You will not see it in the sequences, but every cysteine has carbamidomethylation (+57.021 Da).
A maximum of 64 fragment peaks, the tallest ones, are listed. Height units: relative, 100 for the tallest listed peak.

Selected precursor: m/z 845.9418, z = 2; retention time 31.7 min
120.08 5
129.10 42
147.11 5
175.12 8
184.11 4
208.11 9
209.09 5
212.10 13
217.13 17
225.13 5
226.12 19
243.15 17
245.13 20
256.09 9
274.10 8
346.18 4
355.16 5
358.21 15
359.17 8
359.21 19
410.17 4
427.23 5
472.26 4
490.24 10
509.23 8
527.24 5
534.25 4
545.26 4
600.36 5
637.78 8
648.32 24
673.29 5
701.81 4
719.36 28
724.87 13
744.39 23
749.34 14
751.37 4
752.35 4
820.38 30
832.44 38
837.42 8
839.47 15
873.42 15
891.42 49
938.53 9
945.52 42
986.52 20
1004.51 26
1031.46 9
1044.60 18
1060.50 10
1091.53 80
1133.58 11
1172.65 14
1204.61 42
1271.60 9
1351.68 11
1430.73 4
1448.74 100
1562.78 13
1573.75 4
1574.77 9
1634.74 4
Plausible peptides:
- KNPFLSLAACVMPSR 0.99
Mods: only the fixed ones; Molecular formula: C74H123N21O20S2; Mass error: -0.2 ppm; Protein: Stalled ribosome sensor GCN1 (GCN1, Q92616); Residues: 898-912; Protein's organism: Homo sapiens; Neutral mass: 1689.869 Da; Residues the ladder does not order: C10-V11, P13-S14
Annotated peaks: 120.08 -> F immonium | 175.12 -> y1 | 184.11 -> internal NP-CO | 212.10 -> internal NP | 225.13 -> b2-H2O | 226.12 -> b2-NH3 | 243.15 -> b2 | 245.13 -> y2-NH3 | 358.21 -> internal PFL | 359.21 -> y3 | 472.26 -> internal NPFL | 490.24 -> y4 | 600.36 -> b5 | 724.87 -> y13^2 | 749.34 -> y6 | 820.38 -> y7 | 837.42 -> p-NH3^2 | 873.42 -> y8-H2O | 891.42 -> y8 | 1004.51 -> y9 | 1091.53 -> y10 | 1204.61 -> y11 | 1351.68 -> y12 | 1430.73 -> y13-H2O | 1448.74 -> y13 | 1562.78 -> y14

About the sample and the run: The sample analysed here came from Homo sapiens. Fragmentation = HCD.